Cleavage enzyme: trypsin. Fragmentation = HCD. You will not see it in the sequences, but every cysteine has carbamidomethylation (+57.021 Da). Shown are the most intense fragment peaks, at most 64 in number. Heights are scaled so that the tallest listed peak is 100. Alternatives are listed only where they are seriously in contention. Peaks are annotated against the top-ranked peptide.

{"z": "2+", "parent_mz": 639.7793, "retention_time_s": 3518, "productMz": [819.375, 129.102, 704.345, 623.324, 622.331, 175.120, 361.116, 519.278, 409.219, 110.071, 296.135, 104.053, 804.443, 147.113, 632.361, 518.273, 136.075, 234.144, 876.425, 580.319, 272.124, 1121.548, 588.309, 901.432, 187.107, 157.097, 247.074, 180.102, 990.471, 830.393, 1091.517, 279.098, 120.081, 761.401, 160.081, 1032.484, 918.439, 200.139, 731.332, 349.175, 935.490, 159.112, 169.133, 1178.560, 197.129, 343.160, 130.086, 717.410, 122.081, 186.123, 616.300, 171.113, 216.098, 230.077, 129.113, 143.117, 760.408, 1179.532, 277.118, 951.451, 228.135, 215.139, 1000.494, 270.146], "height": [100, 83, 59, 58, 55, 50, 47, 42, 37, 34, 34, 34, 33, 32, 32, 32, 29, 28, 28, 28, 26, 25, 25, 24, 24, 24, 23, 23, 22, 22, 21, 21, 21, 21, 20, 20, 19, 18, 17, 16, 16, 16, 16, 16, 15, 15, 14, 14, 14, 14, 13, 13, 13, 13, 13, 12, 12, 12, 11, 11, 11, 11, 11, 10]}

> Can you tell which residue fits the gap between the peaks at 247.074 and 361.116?
A residue mass of 114.043, that of asparagine (N), matches the observed gap of 114.042.

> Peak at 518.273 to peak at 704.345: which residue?
Peak-to-peak difference 186.072; matches tryptophan (W), residue mass 186.079.

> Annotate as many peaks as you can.
175.120 y1 +R, 518.273 y4 +SQQ, 704.345 y5 +W, 819.375 y6 +D, 918.439 y7 +V, 1032.484 y8 +N, 247.074 b2 +MD, 361.116 b3 +N, 104.053 imm M, 129.113 imm R

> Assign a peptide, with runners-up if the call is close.
MDNVDWSQQR (0.99)

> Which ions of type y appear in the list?
y1, y4, y5, y6, y7 and y8.

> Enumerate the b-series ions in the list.
b2 and b3.